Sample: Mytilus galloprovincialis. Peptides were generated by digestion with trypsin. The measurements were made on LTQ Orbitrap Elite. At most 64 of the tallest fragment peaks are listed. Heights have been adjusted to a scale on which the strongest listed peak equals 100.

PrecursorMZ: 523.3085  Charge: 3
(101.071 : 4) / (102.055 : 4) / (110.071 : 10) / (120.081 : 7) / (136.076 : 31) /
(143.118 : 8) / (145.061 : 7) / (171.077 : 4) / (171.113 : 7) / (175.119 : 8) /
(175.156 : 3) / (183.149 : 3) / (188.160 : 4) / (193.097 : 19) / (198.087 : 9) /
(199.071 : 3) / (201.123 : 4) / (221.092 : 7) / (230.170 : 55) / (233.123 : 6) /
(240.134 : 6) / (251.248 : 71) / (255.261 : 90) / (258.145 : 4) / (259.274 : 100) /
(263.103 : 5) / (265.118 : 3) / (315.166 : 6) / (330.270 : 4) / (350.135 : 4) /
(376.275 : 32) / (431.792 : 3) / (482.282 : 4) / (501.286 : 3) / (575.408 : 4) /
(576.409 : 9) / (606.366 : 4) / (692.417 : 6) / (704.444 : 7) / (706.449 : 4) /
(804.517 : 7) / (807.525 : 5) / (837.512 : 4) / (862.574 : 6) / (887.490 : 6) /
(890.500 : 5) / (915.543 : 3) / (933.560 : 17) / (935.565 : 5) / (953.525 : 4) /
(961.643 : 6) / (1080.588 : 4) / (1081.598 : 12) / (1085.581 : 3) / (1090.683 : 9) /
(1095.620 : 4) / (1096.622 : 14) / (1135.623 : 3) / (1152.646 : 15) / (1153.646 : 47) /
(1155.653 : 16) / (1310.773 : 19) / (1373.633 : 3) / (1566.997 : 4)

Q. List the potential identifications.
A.
1. SGLGYEVEK(tmt)K(tmt)	0.99

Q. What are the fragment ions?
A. 376.275: y1 | 862.574: y3 | 431.792: y3²⁺ | 961.643: y4 | 1090.683: y5 | 1310.773: y7 | 145.061: b2 | 258.145: b3 | 315.166: b4 | 240.134: b3-H2O | 102.055: imm(E) | 136.076: imm(Y) | 230.170: whole tag

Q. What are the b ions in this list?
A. b2, b3 and b4.

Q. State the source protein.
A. Transgelin-like protein-2 (A0A0K0YB45), residues 10 to 19; the same sequence is also encoded elsewhere (other genes: 2).